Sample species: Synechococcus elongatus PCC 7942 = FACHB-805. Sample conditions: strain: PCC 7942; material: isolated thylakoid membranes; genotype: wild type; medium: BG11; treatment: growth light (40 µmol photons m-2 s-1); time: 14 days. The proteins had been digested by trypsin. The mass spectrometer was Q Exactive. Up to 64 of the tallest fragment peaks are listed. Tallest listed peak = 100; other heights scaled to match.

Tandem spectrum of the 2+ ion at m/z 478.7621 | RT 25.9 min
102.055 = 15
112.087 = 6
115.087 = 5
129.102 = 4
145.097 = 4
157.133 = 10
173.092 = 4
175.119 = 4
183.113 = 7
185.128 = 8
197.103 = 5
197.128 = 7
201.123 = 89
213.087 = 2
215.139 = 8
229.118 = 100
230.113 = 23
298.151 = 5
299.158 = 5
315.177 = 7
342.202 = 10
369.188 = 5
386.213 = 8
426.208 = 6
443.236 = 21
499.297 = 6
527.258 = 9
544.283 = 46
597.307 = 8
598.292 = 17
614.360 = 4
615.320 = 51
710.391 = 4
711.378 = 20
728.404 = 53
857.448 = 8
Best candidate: VELATGRPN [0.99]
Theoretical neutral mass: 955.5087 Da | Error: +1.0 ppm | Share of listed intensity explained: 90% | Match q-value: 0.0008 | Source protein: Phycobilisome 7.8 kDa linker polypeptide, allophycocyanin-associated, core (apcC, P06114) | Taxon: Synechococcus sp. | Stretches of unproven order: P8-N9
Assignments:
102.055 = 15 (immonium E)
112.087 = 6 (immonium R-NH3)
115.087 = 5 (?)
129.102 = 4 (?)
145.097 = 4 (int AT-CO)
157.133 = 10 (int LA-CO)
173.092 = 4 (int AT)
175.119 = 4 (?)
183.113 = 7 (?)
185.128 = 8 (int LA)
197.103 = 5 (?)
197.128 = 7 (?)
201.123 = 89 (a2+)
213.087 = 2 (y2-NH3+)
215.139 = 8 (?)
229.118 = 100 (b2+)
230.113 = 23 (y2+)
298.151 = 5 (?)
299.158 = 5 (y6-H2O++)
315.177 = 7 (int TGR)
342.202 = 10 (b3+)
369.188 = 5 (y3-NH3+)
386.213 = 8 (y3+)
426.208 = 6 (y4-NH3+)
443.236 = 21 (y4+)
499.297 = 6 (?)
527.258 = 9 (y5-NH3+)
544.283 = 46 (y5+)
597.307 = 8 (y6-H2O+)
598.292 = 17 (y6-NH3+)
614.360 = 4 (?)
615.320 = 51 (y6+)
710.391 = 4 (?)
711.378 = 20 (y7-NH3+)
728.404 = 53 (y7+)
857.448 = 8 (y8+)